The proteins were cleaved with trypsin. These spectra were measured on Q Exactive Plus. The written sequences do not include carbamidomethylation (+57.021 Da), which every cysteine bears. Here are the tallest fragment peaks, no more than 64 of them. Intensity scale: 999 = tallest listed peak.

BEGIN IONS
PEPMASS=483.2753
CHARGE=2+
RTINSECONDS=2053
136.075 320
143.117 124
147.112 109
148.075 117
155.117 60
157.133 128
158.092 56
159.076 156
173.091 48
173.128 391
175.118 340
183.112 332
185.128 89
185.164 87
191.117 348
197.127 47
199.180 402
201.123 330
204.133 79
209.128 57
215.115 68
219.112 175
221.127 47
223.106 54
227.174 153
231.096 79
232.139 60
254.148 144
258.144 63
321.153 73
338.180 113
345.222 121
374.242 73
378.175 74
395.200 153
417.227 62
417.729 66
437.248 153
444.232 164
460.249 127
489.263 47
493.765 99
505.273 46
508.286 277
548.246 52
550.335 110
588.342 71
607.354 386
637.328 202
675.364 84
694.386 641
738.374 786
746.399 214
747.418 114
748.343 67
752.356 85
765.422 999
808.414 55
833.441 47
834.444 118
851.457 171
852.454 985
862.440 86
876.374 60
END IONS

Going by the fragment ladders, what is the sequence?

The precursor sits at m/z 483.2753 with charge 2+, so the neutral mass is 964.536 Da.

The y series goes from the C-terminus, and its starting value is water plus a proton (19.018):
y1 175.118: +156.100 = R
y2 338.180: +163.062 = Y
y3 437.248: +99.068 = V
y4 550.335: +113.087 = L/I
y5 607.354: +57.019 = G
y6 694.386: +87.032 = S
y7 765.422: +71.036 = A
y8 852.454: +87.032 = S
Delta mass, final y ion to intact peptide (MH+): 113.09 = L/I

With a calculated mass of 964.534 Da, LSASGLVYR is the matched peptide. The steps do not tell L from I, so the letters chosen there are not shown by the ladders.

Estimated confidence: 0.99
Peak identities:
y7 765.42
y8 852.45
y6 694.39
a2 173.13
y5 607.35
y1 175.12
b2-18 183.11
b2 201.12
immonium Y 136.08
internal-SA 159.08
y3 437.25
b3-18 254.15
y8-18 834.44
y7-18 747.42
y2 338.18
y4 550.34
y2-17 321.15
y8-18^2 417.73
internal-SGL 258.14
y1-17 158.09